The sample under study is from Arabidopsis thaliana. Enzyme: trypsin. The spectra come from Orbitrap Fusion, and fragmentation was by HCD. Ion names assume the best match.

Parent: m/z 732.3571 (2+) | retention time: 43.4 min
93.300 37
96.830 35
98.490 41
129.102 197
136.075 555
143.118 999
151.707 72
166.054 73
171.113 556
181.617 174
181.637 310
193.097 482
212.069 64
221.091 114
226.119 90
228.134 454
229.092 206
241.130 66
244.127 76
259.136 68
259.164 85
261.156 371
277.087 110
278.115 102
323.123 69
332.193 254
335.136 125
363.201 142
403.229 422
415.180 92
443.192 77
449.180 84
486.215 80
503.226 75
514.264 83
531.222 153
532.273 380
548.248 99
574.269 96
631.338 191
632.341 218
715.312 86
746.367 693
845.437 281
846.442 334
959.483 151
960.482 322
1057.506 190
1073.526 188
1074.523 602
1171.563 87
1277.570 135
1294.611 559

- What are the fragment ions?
  y2 +NK 261.16; y3 +A 332.19; y4 +A 403.23; y5 +E 532.27; y6 +V 631.34; y7 +D 746.37; y8 +V 845.44; y9 +N 959.48; y10 +N 1073.53; b2 +AV 171.11; b3 +G 228.13; y1-H2O 129.10; y2-NH3 244.13; y5-H2O 514.26; a2 143.12; internal GY-CO 193.10; internal GY 221.09; internal NN 229.09; internal YN 278.12; internal GYN 335.14; internal DVEA 415.18; internal NNVD 443.19; internal GYNN 449.18; imm Y 136.08

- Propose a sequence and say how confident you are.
  AVGYNNVDVEAANK
P(correct): 99%

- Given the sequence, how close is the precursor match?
  Calculation gives m/z 732.3599, hence an error of -3.8 ppm.

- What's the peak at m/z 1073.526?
  The peak at m/z 1073.526 belongs to y10, i.e. the last 10 residues (NNVDVEAANK), charge 1+.

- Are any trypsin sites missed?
  Missed cleavages: none.

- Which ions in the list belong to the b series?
  b2 and b3.